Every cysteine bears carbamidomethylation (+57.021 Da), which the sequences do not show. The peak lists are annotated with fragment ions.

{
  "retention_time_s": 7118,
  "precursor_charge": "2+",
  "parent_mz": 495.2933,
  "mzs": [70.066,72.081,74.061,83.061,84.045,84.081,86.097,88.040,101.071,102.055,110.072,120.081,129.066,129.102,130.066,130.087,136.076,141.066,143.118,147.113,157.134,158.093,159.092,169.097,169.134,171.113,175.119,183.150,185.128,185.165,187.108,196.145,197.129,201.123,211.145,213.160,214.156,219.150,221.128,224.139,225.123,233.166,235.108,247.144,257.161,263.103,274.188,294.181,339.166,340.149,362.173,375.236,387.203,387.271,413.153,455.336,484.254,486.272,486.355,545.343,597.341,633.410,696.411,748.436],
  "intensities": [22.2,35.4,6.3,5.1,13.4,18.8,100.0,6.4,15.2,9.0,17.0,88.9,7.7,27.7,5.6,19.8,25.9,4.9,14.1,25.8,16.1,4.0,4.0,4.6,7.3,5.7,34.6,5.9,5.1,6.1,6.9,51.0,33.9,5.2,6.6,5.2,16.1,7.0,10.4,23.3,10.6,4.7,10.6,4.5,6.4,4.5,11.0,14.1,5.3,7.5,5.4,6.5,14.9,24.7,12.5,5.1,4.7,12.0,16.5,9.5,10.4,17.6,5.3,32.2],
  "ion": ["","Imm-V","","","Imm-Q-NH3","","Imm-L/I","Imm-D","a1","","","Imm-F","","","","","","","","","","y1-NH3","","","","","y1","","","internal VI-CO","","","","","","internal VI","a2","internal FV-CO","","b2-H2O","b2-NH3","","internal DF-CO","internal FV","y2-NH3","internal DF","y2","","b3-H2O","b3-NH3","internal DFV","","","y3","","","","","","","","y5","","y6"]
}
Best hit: QLDFVIVR (99%)
Molecular formula: C46H76N12O12
Theoretical neutral mass: 988.5706 Da
Mass error: +1.5 ppm
Share of listed intensity explained: 50%
Source protein: Probable isocitrate dehydrogenase [NAD] subunit beta, mitochondrial (idhb-1, Q93353)
Location: 154-161
Species: Caenorhabditis elegans
Order not shown by the fragments: Q1-L2, F4-V5

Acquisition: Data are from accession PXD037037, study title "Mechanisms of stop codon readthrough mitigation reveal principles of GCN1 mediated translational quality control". Species in the dataset: Caenorhabditis elegans and Homo sapiens. Protein digestion was performed with trypsin. The measurements used Q Exactive HF as the mass spectrometer and HCD for fragmentation.